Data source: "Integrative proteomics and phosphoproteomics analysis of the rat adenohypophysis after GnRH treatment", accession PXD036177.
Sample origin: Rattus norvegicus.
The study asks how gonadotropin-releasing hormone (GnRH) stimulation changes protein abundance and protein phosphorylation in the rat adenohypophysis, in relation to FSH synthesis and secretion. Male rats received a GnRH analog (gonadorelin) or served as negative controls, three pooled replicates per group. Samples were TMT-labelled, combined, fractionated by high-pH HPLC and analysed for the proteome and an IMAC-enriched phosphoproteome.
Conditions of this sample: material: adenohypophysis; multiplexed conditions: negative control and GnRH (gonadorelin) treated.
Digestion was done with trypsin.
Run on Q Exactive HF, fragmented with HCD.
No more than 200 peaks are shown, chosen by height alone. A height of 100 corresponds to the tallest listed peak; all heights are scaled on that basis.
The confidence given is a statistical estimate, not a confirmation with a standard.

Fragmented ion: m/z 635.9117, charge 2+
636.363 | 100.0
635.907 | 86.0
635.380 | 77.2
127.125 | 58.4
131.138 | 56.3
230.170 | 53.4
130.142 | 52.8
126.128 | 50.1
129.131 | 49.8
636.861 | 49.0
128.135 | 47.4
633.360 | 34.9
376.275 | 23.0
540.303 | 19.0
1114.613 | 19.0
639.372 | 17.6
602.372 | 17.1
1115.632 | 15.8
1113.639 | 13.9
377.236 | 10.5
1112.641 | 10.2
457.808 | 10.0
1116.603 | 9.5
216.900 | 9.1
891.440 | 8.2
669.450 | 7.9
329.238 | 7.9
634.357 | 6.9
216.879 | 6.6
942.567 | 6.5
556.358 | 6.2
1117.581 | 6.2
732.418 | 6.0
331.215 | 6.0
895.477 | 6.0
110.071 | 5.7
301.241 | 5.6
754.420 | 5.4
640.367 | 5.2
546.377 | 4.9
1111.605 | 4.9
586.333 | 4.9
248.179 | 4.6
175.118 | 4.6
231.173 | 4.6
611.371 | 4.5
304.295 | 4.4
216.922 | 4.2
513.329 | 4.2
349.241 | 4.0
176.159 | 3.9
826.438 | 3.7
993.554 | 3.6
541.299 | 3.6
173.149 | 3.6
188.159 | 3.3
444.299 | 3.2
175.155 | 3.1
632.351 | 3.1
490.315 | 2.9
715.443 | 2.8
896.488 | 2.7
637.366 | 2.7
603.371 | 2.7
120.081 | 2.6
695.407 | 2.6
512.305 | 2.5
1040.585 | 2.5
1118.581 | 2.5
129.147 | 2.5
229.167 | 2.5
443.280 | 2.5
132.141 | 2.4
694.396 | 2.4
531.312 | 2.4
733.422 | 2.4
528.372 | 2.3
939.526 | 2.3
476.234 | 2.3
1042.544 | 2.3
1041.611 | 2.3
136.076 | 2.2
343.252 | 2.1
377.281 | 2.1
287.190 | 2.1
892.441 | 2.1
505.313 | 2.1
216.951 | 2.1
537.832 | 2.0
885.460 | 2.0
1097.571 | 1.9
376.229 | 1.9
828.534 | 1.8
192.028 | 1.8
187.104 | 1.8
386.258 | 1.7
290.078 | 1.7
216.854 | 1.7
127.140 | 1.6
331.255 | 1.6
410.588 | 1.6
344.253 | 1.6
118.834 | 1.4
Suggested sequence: (tmt)-VGGILPEK(tmt) (confident, 99%)
Modifications: a TMT 6/10/11-plex tag on the N-terminus and a TMT 6/10/11-plex tag on K8; Molecular formula: C53[13C]8H105N11[15N]2O15; Theoretical neutral mass: 1269.8062 Da; Matched intensity: 47%; Bond coverage: 7 of 7; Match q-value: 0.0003
Fragment annotation: 635.91: p++, 127.13: reporter, 131.14: reporter, 230.17: cleaved tag, 130.14: reporter, 126.13: reporter, 129.13: reporter, 128.14: reporter, 376.28: y1+, 602.37: y3+, 669.45: b5+, 329.24: b1+, 942.57: y7+, 556.36: b4+, 301.24: a1+, 231.17: cleaved tag isotope, 715.44: y4+, 603.37: y3+ isotope, 443.28: b3+, 132.14: reporter isotope, 377.28: y1+ isotope, 505.31: y2+, 828.53: y5+, 386.26: b2+